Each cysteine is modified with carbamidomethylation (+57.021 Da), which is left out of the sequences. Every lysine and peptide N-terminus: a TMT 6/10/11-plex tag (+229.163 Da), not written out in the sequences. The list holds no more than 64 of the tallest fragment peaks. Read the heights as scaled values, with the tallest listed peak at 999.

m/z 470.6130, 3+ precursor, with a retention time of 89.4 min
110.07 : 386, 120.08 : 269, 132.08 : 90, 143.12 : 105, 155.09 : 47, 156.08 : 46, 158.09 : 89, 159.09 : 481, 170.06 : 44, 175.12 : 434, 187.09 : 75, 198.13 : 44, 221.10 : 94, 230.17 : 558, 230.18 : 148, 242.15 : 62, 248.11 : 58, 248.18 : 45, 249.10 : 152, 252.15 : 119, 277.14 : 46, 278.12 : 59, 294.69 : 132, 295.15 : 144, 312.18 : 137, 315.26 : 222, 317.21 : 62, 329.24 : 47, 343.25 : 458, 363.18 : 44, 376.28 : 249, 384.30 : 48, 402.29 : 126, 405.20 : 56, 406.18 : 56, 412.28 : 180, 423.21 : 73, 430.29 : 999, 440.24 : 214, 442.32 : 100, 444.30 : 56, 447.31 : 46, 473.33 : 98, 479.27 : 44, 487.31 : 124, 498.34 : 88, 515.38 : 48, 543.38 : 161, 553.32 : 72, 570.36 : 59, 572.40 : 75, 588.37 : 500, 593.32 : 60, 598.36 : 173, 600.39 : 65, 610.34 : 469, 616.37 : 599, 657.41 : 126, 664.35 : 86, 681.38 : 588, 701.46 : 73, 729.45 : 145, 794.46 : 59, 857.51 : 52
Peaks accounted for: 175.12: y1 | 312.18: y2 | 440.24: y3 | 553.32: y4 | 610.34: y5 | 681.38: y6 | 794.46: y7 | 343.25: b1 | 430.29: b2 | 616.37: b3 | 729.45: b4 | 857.51: b6 | 158.09: y1-NH3 | 295.15: y2-NH3 | 423.21: y3-NH3 | 593.32: y5-NH3 | 664.35: y6-NH3 | 412.28: b2-H2O | 598.36: b3-H2O | 315.26: a1 | 402.29: a2 | 588.37: a3 | 701.46: a4 | 242.15: LQ internal | 110.07: imm(H) | 159.09: imm(W) | 230.17: tag ion
Proposed sequence: LSWLAGLQHR (secure)
Calculated monoisotopic mass: 1408.8142 Da | Mass error: +2.1 ppm | Matched intensity: 70% | From protein: GH3 domain-containing protein (GHDC, Q8N2G8) | Location: 29-38 | Species: Homo sapiens

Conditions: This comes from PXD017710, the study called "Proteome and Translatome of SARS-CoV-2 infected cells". The sample was taken from Homo sapiens. Sample conditions: run type: fraction series; material: cells; fraction: 8. Protease used: trypsin. Measured on Q Exactive HF (HCD).